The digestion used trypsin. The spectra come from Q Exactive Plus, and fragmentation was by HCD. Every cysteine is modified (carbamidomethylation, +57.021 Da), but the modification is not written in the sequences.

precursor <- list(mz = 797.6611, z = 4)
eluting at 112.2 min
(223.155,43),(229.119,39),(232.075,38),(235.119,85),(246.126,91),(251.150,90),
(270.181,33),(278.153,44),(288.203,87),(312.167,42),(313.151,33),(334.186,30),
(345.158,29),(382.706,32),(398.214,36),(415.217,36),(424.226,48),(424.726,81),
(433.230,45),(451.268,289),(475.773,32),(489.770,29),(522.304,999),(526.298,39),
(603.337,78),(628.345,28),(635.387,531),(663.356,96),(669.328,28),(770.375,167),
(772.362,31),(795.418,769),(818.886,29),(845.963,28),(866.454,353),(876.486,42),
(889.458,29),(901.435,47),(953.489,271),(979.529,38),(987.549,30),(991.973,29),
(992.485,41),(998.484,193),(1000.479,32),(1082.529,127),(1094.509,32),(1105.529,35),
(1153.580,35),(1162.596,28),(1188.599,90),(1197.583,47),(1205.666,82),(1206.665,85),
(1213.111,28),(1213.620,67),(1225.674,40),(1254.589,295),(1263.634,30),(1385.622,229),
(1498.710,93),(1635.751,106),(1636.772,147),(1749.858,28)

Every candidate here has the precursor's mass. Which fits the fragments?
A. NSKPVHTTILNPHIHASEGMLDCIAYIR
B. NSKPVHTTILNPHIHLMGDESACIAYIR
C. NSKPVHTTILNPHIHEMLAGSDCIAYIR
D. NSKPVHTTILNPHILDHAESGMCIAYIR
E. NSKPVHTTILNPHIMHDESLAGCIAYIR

B, sequence NSKPVHTTILNPHIHLMGDESACIAYIR. Matches (b and y ions) = 19 for A, 21 for B, 19 for C, 18 for D and 18 for E.

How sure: 0.99
Identified fragments: internal HI-CO 223.155, internal AC 232.075, internal PH 235.119, internal HI 251.150, y2 288.203, b3-H2O 312.167, b3-NH3 313.151, internal PVH 334.186, internal ACI 345.158, b7++ 382.706, y6++ 398.214, b8-H2O++ 424.226, b8++ 433.230, y3 451.268, b9++ 489.770, y4 522.304, b5 526.298, b11++ 603.337, y5 635.387, b6 663.356, y6 795.418, y7 866.454, y8 953.489, y17++ 991.973, y9 1082.529, y20-NH3++ 1153.580, b22-NH3++ 1188.599, b11 1205.666, b11 M+1 1206.665, y11 1254.589, y12 1385.622, y13 1498.710, y14 1635.751